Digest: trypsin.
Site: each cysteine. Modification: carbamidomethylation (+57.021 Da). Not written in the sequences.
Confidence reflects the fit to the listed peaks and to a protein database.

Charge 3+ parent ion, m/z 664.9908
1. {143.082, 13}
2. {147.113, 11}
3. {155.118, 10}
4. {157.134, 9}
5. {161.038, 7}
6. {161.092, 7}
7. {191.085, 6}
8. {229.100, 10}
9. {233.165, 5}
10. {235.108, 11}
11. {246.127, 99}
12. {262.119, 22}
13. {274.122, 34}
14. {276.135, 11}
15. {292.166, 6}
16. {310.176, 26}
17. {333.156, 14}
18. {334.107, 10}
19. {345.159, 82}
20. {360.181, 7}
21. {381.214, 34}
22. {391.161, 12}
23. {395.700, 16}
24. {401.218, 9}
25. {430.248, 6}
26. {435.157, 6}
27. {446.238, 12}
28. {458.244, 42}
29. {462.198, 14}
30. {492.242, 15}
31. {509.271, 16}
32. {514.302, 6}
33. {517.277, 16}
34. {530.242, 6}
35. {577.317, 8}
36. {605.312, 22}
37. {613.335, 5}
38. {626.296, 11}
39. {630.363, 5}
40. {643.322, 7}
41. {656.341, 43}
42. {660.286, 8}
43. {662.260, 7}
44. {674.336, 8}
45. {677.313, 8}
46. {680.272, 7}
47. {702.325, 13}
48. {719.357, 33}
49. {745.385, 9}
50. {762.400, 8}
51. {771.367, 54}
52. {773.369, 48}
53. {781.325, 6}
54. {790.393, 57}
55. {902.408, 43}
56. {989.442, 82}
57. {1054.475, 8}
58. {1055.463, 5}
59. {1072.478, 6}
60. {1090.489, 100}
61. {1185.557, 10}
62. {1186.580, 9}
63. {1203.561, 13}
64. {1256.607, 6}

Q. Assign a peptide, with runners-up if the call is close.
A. CLALFNALTSMDFQAYK
Match probability: 99%
Also possible: none found

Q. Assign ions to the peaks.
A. y1 147.113; int AY 235.108; a2 246.127; int FN 262.119; b2 274.122; int FQ 276.135; y2-H2O 292.166; y2 310.176; int FNA 333.156; int SMD 334.107; b3 345.159; y3 381.214; int DFQ 391.161; a4 430.248; int TSMD 435.157; int ALFN 446.238; b4 458.244; int DFQA 462.198; y4-NH3 492.242; y4 509.271; a5 577.317; b5 605.312; y5 656.341; b6-NH3 702.325; b6 719.357; a7 762.400; y6 771.367; b7-NH3 773.369; b7 790.393; y7 902.408; y8 989.442; y9-H2O 1072.478; y9 1090.489; y10-H2O 1185.557; y11-H2O 1256.607

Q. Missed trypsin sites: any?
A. It has none.

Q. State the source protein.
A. GlutamylGlutaminyl-tRNA synthetase (gltX2, O25360, Helicobacter pylori), residues 367 to 383.